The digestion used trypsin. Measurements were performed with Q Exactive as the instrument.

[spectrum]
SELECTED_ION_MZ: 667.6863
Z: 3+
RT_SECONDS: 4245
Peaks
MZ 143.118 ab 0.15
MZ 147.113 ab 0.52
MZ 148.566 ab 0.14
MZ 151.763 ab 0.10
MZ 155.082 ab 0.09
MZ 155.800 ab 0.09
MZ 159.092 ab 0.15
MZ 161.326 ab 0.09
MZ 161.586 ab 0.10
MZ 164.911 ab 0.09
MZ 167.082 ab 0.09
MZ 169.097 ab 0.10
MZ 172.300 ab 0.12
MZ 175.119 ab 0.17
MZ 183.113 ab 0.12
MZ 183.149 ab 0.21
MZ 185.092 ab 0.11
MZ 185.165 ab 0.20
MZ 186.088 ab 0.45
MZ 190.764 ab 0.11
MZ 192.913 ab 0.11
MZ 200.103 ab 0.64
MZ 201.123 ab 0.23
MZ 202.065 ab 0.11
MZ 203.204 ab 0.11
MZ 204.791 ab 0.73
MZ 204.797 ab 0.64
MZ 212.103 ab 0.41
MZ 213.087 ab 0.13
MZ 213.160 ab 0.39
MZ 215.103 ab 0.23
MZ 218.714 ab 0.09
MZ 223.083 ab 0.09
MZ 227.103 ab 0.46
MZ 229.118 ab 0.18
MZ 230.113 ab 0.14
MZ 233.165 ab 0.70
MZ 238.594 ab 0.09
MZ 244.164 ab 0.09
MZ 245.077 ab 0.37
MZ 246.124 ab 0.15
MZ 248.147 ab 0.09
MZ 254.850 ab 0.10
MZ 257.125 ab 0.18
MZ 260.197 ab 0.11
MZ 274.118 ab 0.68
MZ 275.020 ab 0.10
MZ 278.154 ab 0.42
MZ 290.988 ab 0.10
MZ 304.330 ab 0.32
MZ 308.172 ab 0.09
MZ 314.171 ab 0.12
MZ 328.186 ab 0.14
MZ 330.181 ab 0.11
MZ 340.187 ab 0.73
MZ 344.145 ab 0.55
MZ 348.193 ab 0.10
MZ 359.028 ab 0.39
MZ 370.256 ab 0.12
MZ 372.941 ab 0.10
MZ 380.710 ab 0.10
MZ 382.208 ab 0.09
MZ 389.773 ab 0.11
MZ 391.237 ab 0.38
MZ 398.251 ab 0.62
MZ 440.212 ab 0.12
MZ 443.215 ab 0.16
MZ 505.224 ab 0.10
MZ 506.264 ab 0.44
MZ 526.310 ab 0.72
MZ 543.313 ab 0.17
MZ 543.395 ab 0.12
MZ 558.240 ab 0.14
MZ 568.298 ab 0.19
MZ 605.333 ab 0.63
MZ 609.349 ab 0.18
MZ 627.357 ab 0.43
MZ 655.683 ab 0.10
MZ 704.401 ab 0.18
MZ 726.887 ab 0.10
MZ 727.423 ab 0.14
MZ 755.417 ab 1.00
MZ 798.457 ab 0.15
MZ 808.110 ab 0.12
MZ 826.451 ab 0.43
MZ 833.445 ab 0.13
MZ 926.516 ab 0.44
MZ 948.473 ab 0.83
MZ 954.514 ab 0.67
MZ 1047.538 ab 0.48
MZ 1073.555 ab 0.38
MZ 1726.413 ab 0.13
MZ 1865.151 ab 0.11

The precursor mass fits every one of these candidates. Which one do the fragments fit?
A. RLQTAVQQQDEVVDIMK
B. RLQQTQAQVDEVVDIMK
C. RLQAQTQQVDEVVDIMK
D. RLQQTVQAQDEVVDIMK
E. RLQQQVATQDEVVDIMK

RLQQTQAQVDEVVDIMK, labeled B. The b and y ions that match come to 9 for A, 15 for B, 12 for C, 11 for D and 10 for E.

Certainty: confident
Explained peaks: 755.417 is b6; 948.473 is y8; 526.310 is b4; 954.514 is b8; 605.333 is y5; 398.251 is b3; 344.145 is VDE internal; 147.113 is y1; 1047.538 is y9; 926.516 is a8; 506.264 is y4; 627.357 is b5; 826.451 is b7; 278.154 is y2; 391.237 is y3; 704.401 is y6; 609.349 is b5-H2O; 443.215 is VDEV internal; 798.457 is a7; 328.186 is EVV internal; 727.423 is a6; 833.445 is y7; 370.256 is a3; 314.171 is VVD internal